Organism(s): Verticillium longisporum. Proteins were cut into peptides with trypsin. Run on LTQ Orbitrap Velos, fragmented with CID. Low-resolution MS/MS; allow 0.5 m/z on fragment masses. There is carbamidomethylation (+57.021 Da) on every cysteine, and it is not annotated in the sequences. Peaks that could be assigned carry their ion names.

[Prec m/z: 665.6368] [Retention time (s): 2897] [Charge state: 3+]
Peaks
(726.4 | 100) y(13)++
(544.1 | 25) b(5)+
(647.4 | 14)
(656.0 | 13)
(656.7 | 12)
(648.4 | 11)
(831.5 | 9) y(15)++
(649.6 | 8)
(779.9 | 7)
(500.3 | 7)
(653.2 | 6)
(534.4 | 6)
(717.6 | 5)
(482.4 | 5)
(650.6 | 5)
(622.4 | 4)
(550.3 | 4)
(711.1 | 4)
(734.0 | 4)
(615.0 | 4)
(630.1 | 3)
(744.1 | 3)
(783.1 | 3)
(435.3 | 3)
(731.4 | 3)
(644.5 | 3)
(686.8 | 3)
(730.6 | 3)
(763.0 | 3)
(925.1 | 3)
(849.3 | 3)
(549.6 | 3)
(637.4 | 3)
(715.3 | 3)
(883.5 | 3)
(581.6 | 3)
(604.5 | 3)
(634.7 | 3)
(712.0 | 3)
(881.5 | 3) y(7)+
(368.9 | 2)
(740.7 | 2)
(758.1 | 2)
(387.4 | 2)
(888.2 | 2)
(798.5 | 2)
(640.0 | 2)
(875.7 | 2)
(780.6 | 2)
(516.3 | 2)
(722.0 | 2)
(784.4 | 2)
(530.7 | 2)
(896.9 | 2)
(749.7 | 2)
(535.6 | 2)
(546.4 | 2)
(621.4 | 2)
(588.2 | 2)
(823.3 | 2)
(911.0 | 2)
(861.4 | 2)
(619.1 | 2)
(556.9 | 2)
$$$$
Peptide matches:
  ADFPIPGDDSVTCNSLMR (90%)
Elemental formula: C83H131N23O30S2
Precursor mass error: +0.6 ppm
Backbone bonds with an ion: 3 of 17
Source protein: Uncharacterized protein (BN1708_006457, A0A0G4LF08)
Location: 655-672
Taxon: Verticillium longisporum
Measured neutral mass: 1993.889 Da